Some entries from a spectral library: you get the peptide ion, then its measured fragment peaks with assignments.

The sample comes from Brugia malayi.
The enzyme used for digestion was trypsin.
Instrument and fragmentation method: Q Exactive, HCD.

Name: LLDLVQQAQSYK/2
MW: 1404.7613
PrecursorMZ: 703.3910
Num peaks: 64
101.0711 217 imm Q
110.0713 41
120.0807 98
129.0657 51
129.1020 378 y1-H2O
130.0860 332 y1-NH3
136.0753 180 imm Y
147.1123 629 y1
169.0605 42
174.0579 46
175.0862 45
183.0763 44
183.1125 105
185.1640 105
186.0868 143
187.1437 149
197.1281 99
198.0868 143
199.1799 999 a2
200.1026 110 internal QA
201.1226 385 internal LD-CO
211.1076 47
212.1023 45
214.0818 138
215.1385 51
223.1069 174
227.1747 409 b2
228.1337 158 internal VQ
229.1176 406 internal LD
239.1133 60
240.0969 206
257.1232 58 internal QQ
260.1960 49
269.1233 120 internal AQS-H2O
287.1341 168 internal AQS
297.1182 255
310.1503 51
310.1754 212 y2
311.1343 202
315.1290 149
328.1610 60 internal QQA
328.1853 115 internal DLV
342.2011 951 b3
344.1191 50
383.1900 45
397.2065 279 y3
410.2032 44
427.2900 102 a4
441.2691 128 internal LDLV
455.2846 174 b4
508.2382 54 y4-NH3
525.2659 154 y4
554.3516 101 b5
596.3017 205 y5
693.8572 46
694.3477 51
707.3347 51 y6-NH3
724.3621 226 y6
835.3906 163 y7-NH3
852.4171 481 y7
951.4891 360 y8
977.5067 134
1064.5656 106 y9
1179.5966 386 y10
Probability: 0.99

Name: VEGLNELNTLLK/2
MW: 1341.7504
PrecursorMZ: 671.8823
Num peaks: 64
101.0708 59
102.0548 281 imm E
103.0542 62
110.0710 183
120.0804 656
129.1017 390 y1-H2O
130.0858 199 y1-NH3
136.0751 144
141.0652 58
141.1016 77
143.1172 307 internal GL-CO
147.1121 275 y1
159.0757 58 internal EG-CO
159.1120 265
169.0599 89 internal EG-H2O
171.0753 58
171.1119 164 internal GL
173.1277 61
175.1181 70
179.0476 73
183.1120 159
186.1230 77
187.0703 145 internal EG
187.1430 63 internal TL-CO
197.1274 98 internal TL-H2O
198.0864 117 internal NT-H2O
199.1795 108 internal LL-CO
201.0862 120
201.1223 999 a2
215.1379 122 internal TL
216.0968 234 internal NT
226.0811 106 internal NE-H2O
227.1743 64 internal LL
228.1330 132 internal LN
229.1171 737 b2
229.1535 169
244.0914 200 internal NE
254.1490 63
260.1954 220 y2
282.1432 56
285.1544 77 internal GLN
286.1382 525 b3
294.1430 64
311.1700 141 internal LNT-H2O
312.1539 85
314.1692 110
329.1804 148 internal LNT
339.1653 61 internal LNE-H2O
340.1487 68
357.1750 168 internal LNE
371.2268 181
373.2785 77 y3
414.1970 68 internal EGLN
474.3251 122 y4
477.2382 71
525.2297 63
588.3683 234 y5
693.3128 78
701.4510 243 y6
830.4935 181 y7
840.3801 57
944.5358 501 y8
1057.6178 58 y9
1114.6415 488 y10
Probability: 0.99

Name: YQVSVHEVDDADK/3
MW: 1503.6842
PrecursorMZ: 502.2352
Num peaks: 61
110.0712 323 imm H
119.0490 110
120.0805 12
129.1019 123 y1-H2O
130.0859 120 y1-NH3
136.0753 999 imm Y
147.0437 103
147.1123 110 y1
159.0757 10 internal DA-CO
159.1124 52 internal VS-CO
166.0610 11
181.0602 12
181.0965 186
182.1284 24
183.1122 65
187.0708 11 internal DA
187.1073 21 internal VS
200.1389 26
201.1224 13
209.0913 11
209.1388 12 internal VH-CO
226.1180 36
237.1337 12 internal VH
239.1136 25 internal HE-CO
244.1281 11 y2-H2O
249.0970 28 internal HE-H2O
258.0753 36
262.1388 65 y2
267.1078 89 internal HE
275.1011 40 b2-NH3
292.1281 140 b2
306.1549 24 internal SVH-H2O
324.1652 22 internal SVH
333.1756 57 y3
348.1650 42 internal VHE-H2O
366.1759 37 internal VHE
423.2336 11 internal VSVH
441.1596 10
448.2018 27 y4
453.2076 22 internal SVHE
464.7025 122 y8++
481.2019 13 internal HEVD
490.8827 36
496.5582 54 precursor-NH3+++
506.2694 11
514.2379 12 y9++
534.2654 33
552.2734 12
557.7524 78 y10++
563.2285 32 y5
596.2272 26
598.7819 11
607.2862 236 y11++
662.2972 58 y6
662.8034 96 y12-NH3++
671.3139 23 y12++
773.3250 13 y7-H2O
782.2886 12
791.3376 63 y7
928.3998 44 y8
1114.4915 12 y10
Probability: 0.99

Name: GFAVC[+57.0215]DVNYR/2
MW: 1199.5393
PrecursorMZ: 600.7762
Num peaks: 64
101.0712 260
110.0714 522
115.0866 62
120.0808 594 imm F
128.1069 113
129.1022 293
130.0862 125
133.0430 82 imm C(cam)
136.0756 287 imm Y
143.1178 141
147.1127 114
152.0704 63
155.0812 86
156.0766 130
158.0922 98 y1-NH3
159.0914 99
171.1125 60
173.1283 999
175.1188 192 y1
177.1020 619 a2
185.0554 50
199.1075 104
201.1231 164
205.0969 451 b2
207.1125 49
209.1393 49
226.1183 63
227.1024 96
229.1543 135
247.1802 50
248.1601 53
250.1185 55
265.1178 46
276.0644 130
276.1338 285 b3
310.1139 78
321.1552 47 y2-NH3
353.1570 44
354.1404 73
362.2027 138
375.1328 65 internal VC[+57.0215]D
375.1688 100
381.1517 51
435.1978 52 y3-NH3
452.2245 105 y3
464.1876 122
491.1982 62
492.1821 171
541.2595 59
551.2925 188 y4
591.2487 66
666.3188 141 y5
704.3348 66
737.3698 46
751.3607 69
767.3549 191
791.8918 84
792.3907 164
800.9013 77
807.3817 49
826.3497 438 y6
925.4177 151 y7
993.5226 48
996.4562 96 y8
Probability: 0.99